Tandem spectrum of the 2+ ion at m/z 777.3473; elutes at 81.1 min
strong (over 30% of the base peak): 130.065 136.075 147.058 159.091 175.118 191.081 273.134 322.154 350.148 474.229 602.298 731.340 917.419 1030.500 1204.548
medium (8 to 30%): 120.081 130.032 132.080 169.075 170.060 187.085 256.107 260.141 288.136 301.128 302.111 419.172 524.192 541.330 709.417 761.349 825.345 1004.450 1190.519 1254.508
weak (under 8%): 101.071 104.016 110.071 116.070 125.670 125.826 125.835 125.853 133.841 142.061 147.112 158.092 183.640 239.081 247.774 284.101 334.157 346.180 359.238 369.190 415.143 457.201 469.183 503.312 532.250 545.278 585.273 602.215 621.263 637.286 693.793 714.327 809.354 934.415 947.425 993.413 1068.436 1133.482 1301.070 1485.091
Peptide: YWC(+71.04)LWEGAQNGR (high, 90%)
PTMs: propionamide on C3
Calculated mass: 1552.6881 Da
Precursor mass error: -5.2 ppm
Bond coverage: 8 of 11
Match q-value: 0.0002
Species: Homo sapiens
Order not shown by the fragments: Y1-W2, A8-Q9, N10-G11
Fragment annotation: 917.419 (y8), 602.298 (y6), 1204.548 (y10), 159.091 (imm W), 136.075 (imm Y), 731.340 (y7), 322.154 (a2), 1030.500 (y9), 175.118 (y1), 350.148 (b2), 260.141 (int C(+71.04)L-CO), 524.192 (b3), 288.136 (int C(+71.04)L), 158.092 (y1-NH3), 346.180 (y3), 101.071 (imm Q), 585.273 (y6-NH3), 545.278 (y5)

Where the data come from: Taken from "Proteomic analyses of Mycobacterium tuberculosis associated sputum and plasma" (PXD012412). The study covers Mycobacterium tuberculosis and Homo sapiens. Recorded for this sample: extract: FASP tryptic digest. Protease: trypsin. Data were collected with HCD fragmentation on Q Exactive.